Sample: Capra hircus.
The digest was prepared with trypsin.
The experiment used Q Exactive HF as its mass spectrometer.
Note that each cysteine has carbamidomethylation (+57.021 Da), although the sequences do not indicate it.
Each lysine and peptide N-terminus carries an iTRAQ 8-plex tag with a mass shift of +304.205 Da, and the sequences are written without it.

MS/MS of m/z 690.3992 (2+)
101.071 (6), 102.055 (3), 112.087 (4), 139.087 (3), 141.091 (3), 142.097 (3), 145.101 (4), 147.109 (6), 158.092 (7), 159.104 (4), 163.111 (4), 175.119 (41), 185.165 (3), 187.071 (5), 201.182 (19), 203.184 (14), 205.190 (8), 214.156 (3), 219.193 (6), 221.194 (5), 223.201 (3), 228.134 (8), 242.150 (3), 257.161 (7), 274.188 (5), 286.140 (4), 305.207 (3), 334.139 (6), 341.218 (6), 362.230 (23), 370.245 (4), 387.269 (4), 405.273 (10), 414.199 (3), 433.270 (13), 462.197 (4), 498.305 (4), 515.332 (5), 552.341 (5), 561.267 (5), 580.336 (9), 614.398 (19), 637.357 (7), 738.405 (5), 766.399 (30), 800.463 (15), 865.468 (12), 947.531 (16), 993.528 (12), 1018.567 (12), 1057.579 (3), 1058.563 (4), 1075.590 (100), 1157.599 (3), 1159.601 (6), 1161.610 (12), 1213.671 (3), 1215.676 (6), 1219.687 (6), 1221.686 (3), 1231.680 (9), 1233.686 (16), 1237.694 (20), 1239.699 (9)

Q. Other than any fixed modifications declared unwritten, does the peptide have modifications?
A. No, none to report.

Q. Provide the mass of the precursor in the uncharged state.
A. M = (m/z − 1.00728) × 2 = 1378.784 Da.

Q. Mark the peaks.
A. 175.12 = y1 +R, 274.19 = y2 +V, 387.27 = y3 +L, 515.33 = y4 +Q, 614.40 = y5 +V, 800.46 = y7 +GE, 947.53 = y8 +F, 1018.57 = y9 +A, 362.23 = b1 +G, 433.27 = b2 +A, 580.34 = b3 +F, 637.36 = b4 +G, 766.40 = b5 +E, 865.47 = b6 +V, 993.53 = b7 +Q, 158.09 = y1-NH3, 257.16 = y2-NH3, 370.25 = y3-NH3, 498.31 = y4-NH3, 405.27 = a2, 552.34 = a3, 738.41 = a5, 187.07 = GE internal, 214.16 = QL-CO internal, 228.13 = VQ internal, 242.15 = QL internal, 286.14 = GEV internal, 334.14 = FGE internal, 341.22 = VQL internal, 414.20 = GEVQ internal, 101.07 = Q immonium, 102.06 = E immonium, 112.09 = R-NH3 immonium

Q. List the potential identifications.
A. GAFGEVQLVR [near certain, 99%]